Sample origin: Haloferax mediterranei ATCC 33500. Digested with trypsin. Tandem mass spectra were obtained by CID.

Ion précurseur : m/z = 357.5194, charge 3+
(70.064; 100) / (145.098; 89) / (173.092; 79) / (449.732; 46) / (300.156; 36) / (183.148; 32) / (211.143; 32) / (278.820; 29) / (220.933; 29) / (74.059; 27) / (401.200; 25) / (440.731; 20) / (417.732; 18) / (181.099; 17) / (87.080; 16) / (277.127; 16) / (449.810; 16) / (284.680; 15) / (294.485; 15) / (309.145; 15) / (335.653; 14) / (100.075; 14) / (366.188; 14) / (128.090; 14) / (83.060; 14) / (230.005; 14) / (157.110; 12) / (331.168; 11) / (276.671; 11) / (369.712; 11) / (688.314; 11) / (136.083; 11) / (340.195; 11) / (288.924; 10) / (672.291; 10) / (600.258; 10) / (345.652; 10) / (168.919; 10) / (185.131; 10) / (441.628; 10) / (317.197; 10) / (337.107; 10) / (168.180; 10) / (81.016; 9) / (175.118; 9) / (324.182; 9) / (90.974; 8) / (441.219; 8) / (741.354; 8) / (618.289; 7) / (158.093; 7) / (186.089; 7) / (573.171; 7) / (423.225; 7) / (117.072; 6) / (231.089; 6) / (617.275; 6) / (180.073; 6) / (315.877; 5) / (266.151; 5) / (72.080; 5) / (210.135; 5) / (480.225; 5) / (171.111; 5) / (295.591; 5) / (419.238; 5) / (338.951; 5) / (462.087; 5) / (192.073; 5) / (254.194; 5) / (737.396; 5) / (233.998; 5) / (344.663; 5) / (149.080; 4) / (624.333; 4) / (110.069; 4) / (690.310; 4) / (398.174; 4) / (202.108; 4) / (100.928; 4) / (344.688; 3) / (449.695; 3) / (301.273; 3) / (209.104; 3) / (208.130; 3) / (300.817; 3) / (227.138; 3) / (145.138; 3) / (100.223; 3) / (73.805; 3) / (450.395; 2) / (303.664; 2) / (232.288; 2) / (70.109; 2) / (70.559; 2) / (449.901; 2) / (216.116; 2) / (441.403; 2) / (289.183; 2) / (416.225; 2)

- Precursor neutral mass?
  1069.536 Da, from (m/z − 1.00728) × 3.

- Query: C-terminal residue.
  R, that is, arginine.

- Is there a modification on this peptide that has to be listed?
  Yes, namely oxidation on M8.

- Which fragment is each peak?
  imm P = 70.06 | imm T = 74.06 | imm H = 110.07 | a2 = 145.10 | y1-H2O = 157.11 | y1-NH3 = 158.09 | b2 = 173.09 | y1 = 175.12 | y8^3+ = 300.16 | y5^2+ = 309.15 | y6-H2O^2+ = 335.65 | y6^2+ = 344.66 | y7^2+ = 401.20 | y4-CH4SO = 416.23 | y8-CH4SO^2+ = 417.73 | int PIAH = 419.24 | y8-H2O^2+ = 440.73 | y8-NH3^2+ = 441.22 | y8^2+ = 449.73 | y4 = 480.23 | y5-NH3 = 600.26 | y5 = 617.28 | y6 = 688.31

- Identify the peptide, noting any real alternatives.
  ATPIAHTM(ox)GR (99%)